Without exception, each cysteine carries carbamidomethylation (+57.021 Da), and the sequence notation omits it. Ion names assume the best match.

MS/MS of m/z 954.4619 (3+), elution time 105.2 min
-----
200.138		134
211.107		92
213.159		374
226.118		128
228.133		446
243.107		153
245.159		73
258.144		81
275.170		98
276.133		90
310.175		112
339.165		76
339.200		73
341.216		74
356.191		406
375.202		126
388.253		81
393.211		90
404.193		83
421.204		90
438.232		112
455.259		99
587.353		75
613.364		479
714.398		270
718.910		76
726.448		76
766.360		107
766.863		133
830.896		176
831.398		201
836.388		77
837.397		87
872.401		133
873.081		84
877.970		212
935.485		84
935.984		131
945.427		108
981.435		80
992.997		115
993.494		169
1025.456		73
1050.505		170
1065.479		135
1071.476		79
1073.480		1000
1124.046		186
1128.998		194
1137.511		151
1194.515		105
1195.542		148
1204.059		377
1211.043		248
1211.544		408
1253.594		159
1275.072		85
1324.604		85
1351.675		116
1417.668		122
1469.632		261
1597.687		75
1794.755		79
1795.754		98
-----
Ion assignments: 275.170 y2 +QK; 388.253 y3 +L; 613.364 y5 +PQ; 726.448 y6 +L; 718.910 y12++; 877.970 y16++; 935.485 y17++ +D; 992.997 y18++ +D; 1050.505 y19++ +D; 1124.046 y20++ +F; 1204.059 y21++ +C; 1253.594 y22++ +V; 228.133 b2 +LN; 356.191 b3 +Q; 455.259 b4 +V; 258.144 y2-NH3; 1195.542 y21-NH3++; 211.107 b2-NH3; 339.165 b3-NH3; 438.232 b4-NH3; 200.138 a2; 339.200 int(LPQ); 935.984 y17++ M+1; 993.494 y18++ M+1
Sequence: LNQVCFDDDGSSSPQDRLTLPQLQK
How sure: 99%
Other contenders: -
PTMs: only the fixed ones
Theoretical neutral mass: 2860.3661 Da
Intensity explained: 40%
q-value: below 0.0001
Protein's organism: Sparus aurata
Stretches of unproven order: L1-N2, G10-S13, P14-T19, P21-Q22, Q24-K25

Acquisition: The sample was taken from Sparus aurata. Experimental condition: material: skin mucus; treatment: hypoxia. Cleavage enzyme: trypsin. Recorded on Q Exactive.